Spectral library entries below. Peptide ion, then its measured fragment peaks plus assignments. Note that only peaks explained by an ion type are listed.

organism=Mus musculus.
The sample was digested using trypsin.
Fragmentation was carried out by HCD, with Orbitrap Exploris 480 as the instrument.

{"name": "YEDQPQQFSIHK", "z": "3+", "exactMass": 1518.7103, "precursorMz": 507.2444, "masses": [265.119, 284.172, 293.114, 408.138, 484.283, 631.357, 887.478, 984.535], "heights": [100.00, 50.17, 47.83, 32.15, 48.01, 64.88, 36.05, 47.75], "ann": ["a2", "y2", "b2", "b3", "y4", "y5", "y7", "y8"]}
Match probability: 0.99

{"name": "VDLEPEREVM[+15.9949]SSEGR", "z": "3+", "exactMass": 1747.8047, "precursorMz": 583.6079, "masses": [175.119, 215.103, 232.140, 535.242, 614.798, 638.286, 646.797, 711.320, 735.864, 767.862, 793.380, 825.375], "heights": [10.82, 24.41, 15.34, 10.08, 100.00, 11.69, 91.55, 17.57, 31.98, 36.72, 34.23, 17.32], "ann": ["y1", "b2", "y2", "y5", "y11-CH4SO^2+", "y11-NH3^2+", "y11^2+", "y12^2+", "y13-CH4SO^2+", "y13^2+", "y14-CH4SO^2+", "y14^2+"]}
Match probability: 0.99

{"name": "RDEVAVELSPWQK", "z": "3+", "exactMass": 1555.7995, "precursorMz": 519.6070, "masses": [159.092, 173.128, 185.091, 201.124, 258.145, 275.173, 279.655, 284.139, 286.148, 401.180, 412.202, 461.257, 500.249, 543.288, 558.302, 571.281, 627.323, 642.355, 645.335, 670.353, 758.422, 799.392, 869.460, 887.466], "heights": [19.09, 11.40, 10.32, 11.66, 9.68, 16.70, 8.06, 10.55, 7.02, 21.07, 15.32, 11.19, 28.61, 23.23, 52.64, 100.00, 6.30, 28.10, 33.54, 53.27, 23.24, 69.53, 9.61, 17.91], "ann": ["immonium W", "LS-CO internal", "SP internal", "LS internal", "y2-NH3", "y2", "y4^2+", "PW internal", "b5^2+", "b3", "PWQ internal", "y3", "b4", "a5", "y4", "b5", "y5-H2O", "a6", "y5", "b6", "y6", "b7", "y7-H2O", "y7"]}
Match probability: 0.99